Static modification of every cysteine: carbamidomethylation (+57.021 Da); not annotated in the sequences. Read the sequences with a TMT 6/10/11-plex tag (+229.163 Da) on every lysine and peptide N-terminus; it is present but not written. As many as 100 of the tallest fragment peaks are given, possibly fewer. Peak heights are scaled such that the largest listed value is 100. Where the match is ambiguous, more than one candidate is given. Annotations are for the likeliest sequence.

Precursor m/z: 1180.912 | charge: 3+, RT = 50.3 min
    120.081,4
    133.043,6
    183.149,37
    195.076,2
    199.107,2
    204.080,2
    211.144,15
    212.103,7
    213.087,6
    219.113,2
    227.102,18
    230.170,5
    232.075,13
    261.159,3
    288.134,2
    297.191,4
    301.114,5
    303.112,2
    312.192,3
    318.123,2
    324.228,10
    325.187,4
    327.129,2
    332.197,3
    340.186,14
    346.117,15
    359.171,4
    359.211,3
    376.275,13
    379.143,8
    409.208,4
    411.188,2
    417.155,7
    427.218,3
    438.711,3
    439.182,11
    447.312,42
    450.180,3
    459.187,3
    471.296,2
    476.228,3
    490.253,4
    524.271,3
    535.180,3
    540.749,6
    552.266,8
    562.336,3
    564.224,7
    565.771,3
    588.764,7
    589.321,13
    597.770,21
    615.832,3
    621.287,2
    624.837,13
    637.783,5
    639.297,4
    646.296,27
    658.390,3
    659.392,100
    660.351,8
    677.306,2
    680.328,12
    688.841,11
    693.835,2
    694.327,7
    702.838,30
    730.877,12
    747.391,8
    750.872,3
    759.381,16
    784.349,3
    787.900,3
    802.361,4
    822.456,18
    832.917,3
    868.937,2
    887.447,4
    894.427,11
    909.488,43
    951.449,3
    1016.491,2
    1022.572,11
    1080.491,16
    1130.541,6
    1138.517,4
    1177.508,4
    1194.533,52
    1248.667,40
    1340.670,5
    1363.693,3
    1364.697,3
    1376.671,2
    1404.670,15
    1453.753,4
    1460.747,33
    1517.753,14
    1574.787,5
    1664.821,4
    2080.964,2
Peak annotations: 376.275: y1, 447.312: y2, 562.336: y3, 659.392: y4, 822.456: y5, 909.488: y6, 1022.572: y7, 1248.667: y9, 624.837: y9^2, 1363.693: y10, 1460.747: y11, 730.877: y11^2, 1574.787: y12, 787.900: y12^2, 359.211: b1, 490.253: b2, 589.321: b3, 747.391: b5, 894.427: b6, 951.449: b7, 1080.491: b8, 1194.533: b9, 1404.670: b11, 1517.753: b12, 1664.821: b13, 2080.964: b17, 615.832: y9-18^2, 887.447: b7-64, 1016.491: b8-64, 1130.541: b9-64, 1177.508: b9-17, 1340.670: b11-64, 1453.753: b12-64, 1376.671: a11, 183.149: internal-PI-28, 199.107: internal-PE-28, 204.080: internal-AC-28, 211.144: internal-PI, 212.103: internal-NP, 213.087: internal-PD, 219.113: internal-FA, 227.102: internal-PE, 232.075: internal-AC, 261.159: internal-IF, 301.114: internal-GEN, 303.112: internal-ACA, 324.228: internal-PII, 325.187: internal-NPI, 327.129: internal-NPD, 332.197: internal-IFA, 340.186: internal-PEI, 346.117: internal-CAN, 379.143: internal-FAC, 417.155: internal-ACAN, 427.218: internal-PEIS, 439.182: internal-PDPE, 450.180: internal-FACA, 471.296: internal-PIIF, 552.266: internal-PDPEI, 639.297: internal-PDPEIS, 120.081: immonium F, 133.043: immonium C(cam), 230.170: cleaved tag, 1364.697: y10+i
Suggested sequence: EMVASM[Oxidation]GENPIIFACANPDPEISYPDAK
Posterior probability: 0.99
Chemical formula: C149[13C]8H244N34[15N]2O50S3 | Theoretical neutral mass: 3539.7028 Da | Intensity explained: 77% | Backbone bonds with an ion: 22 of 27 | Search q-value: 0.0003 | Observed mass: 3539.714 Da

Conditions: Taxonomy: Oceanidesulfovibrio marinus. Recorded for this sample: run type: fraction series; strain: CS1; material: cells. Protein cleavage by trypsin. Instrument used: Q Exactive Plus. Fragmentation used: HCD.